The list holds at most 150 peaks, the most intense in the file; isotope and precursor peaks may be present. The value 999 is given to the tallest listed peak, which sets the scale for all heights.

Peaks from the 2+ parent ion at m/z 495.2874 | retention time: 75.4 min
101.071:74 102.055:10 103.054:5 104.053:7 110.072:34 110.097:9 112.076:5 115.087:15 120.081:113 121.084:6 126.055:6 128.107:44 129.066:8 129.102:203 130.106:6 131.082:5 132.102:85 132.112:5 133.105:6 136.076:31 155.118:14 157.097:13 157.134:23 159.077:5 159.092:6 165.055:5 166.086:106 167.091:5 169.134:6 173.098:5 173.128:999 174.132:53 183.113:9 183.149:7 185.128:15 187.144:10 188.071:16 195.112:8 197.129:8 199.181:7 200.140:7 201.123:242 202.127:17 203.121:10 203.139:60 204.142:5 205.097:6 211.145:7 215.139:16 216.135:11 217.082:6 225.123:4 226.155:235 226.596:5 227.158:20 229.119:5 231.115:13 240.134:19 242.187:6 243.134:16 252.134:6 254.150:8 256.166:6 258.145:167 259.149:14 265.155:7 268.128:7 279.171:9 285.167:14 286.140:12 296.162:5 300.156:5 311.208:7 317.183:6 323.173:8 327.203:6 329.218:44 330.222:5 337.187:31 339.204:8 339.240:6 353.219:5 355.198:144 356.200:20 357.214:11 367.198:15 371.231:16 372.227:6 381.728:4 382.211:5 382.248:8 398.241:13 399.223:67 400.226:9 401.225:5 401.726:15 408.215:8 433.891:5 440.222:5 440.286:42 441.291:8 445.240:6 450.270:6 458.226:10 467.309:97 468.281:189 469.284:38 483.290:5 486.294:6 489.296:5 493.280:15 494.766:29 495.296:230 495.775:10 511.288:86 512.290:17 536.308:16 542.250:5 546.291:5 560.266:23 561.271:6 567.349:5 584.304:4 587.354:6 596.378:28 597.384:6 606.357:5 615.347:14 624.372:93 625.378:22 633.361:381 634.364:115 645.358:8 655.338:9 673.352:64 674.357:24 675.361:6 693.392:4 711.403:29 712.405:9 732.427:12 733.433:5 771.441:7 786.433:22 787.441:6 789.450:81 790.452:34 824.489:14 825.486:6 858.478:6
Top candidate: TVGVPKEIF
P(correct): 0.99
Could also be: -
Chemical formula: C47H76N10O13 | Calculated mass: 988.5593 Da | Mass error: +0.9 ppm | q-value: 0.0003 | Stretches of unproven order: T1-V2
Explained peaks:
102.06 immonium E
120.08 immonium F
121.08 immonium F isotope
129.10 VG-28 internal
130.11 VG-28 internal isotope
157.10 VG internal
166.09 y1
167.09 y1 isotope
169.13 VP-28 internal
173.13 a2
174.13 a2 isotope
183.11 b2-18
197.13 VP internal
201.12 b2
202.13 b2 isotope
215.14 EI-28 internal
225.12 EI-18 internal
226.16 PK internal
227.16 PK internal isotope
240.13 b3-18
243.13 EI internal
254.15 GVP internal
256.17 VGV internal
258.15 b3
259.15 b3 isotope
279.17 y2
317.18 y5^2
329.22 a4
330.22 a4 isotope
337.19 PKE-18 internal
339.20 b4-18
353.22 VGVP internal
355.20 PKE internal
356.20 PKE internal isotope
357.21 b4
371.23 KEI internal
382.25 GVPK internal
408.22 y3
468.28 PKEI internal
469.28 PKEI internal isotope
536.31 y4
615.35 y5-18
633.36 y5
634.36 y5 isotope
693.39 b7-18
711.40 b7
712.41 b7 isotope
732.43 y6
733.43 y6 isotope
771.44 y7-18
789.45 y7
790.45 y7 isotope
824.49 b8
825.49 b8 isotope

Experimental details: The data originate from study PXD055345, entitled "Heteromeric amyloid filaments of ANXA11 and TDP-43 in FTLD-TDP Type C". The analysed material came from Homo sapiens. Experimental condition: material: prefrontal cortex, sarkosyl-insoluble filament extract; clinical group: FTLD-TDP type C; extract: sarkosyl-insoluble, chymotrypsin digest; fraction: 3. Cleaved with chymotrypsin. MS2 spectra: HCD, acquired on Q Exactive Plus.